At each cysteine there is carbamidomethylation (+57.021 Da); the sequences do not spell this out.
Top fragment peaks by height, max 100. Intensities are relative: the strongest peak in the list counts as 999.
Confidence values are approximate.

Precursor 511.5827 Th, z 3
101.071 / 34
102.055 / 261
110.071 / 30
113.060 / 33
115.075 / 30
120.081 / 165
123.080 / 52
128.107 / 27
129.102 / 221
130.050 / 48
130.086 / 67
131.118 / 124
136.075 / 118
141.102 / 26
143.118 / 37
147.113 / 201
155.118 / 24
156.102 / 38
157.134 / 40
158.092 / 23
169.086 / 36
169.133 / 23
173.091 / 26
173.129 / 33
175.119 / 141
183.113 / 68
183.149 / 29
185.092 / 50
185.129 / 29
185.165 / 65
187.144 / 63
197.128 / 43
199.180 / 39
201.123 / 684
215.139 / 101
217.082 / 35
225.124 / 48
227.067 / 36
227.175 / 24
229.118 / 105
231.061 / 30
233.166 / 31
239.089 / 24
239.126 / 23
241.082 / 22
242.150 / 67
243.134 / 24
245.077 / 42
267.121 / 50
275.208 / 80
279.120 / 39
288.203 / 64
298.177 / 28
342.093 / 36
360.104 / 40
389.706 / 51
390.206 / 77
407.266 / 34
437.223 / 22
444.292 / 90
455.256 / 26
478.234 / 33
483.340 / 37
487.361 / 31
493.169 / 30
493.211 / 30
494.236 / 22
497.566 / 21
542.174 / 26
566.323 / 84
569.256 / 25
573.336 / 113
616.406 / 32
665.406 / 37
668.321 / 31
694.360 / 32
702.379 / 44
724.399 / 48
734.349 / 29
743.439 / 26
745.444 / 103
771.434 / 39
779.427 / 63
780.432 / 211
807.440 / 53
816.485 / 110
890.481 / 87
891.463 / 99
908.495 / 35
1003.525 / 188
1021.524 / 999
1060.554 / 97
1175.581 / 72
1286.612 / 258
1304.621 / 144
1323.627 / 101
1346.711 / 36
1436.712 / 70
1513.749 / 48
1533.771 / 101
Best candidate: DIEDDEAEELVKK [0.99]
Precursor mass error: +0.6 ppm; Bonds covered: 9 of 12; Precursor neutral mass: 1531.726 Da; Order not shown by the fragments: D1-I2, D5-E6, L10-V11
Peak labels: 147.113 [y1] | 275.208 [y2] | 487.361 [y4] | 616.406 [y5] | 745.444 [y6] | 816.485 [y7] | 1060.554 [y9] | 1175.581 [y10] | 1304.621 [y11] | 229.118 [b2] | 129.102 [y1-H2O] | 130.086 [y1-NH3] | 1286.612 [y11-H2O] | 201.123 [a2] | 342.093 [internal EDD-H2O] | 360.104 [internal EDD] | 102.055 [imm. E]

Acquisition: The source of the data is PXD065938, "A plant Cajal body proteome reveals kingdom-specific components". Biological source: Nicotiana benthamiana. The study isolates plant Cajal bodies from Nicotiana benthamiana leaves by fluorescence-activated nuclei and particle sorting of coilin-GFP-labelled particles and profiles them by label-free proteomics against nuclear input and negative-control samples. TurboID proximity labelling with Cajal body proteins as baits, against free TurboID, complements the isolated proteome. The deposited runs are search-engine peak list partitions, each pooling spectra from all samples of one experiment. Formaldehyde-fixed leaves; FANS then FAPS of CoilinA-GFP particles, ultracentrifugation; or TurboID biotin labelling with streptavidin enrichment. SDS-PAGE in-gel digestion, C18 StageTips; nanoLC-MS/MS on Exploris 480 (top20 HCD) or Q Exactive HF (top7). Conditions of this sample: material: leaf nuclear fractions and isolated Cajal bodies; extract: fluorescence-activated sorted nuclei and particles, crosslink reversed; method: label-free, Orbitrap Exploris 480, top20 HCD; pooled peak list. The digestion used trypsin. Processing: isotope clusters collapsed and converted to charge 1; other peaks left as measured.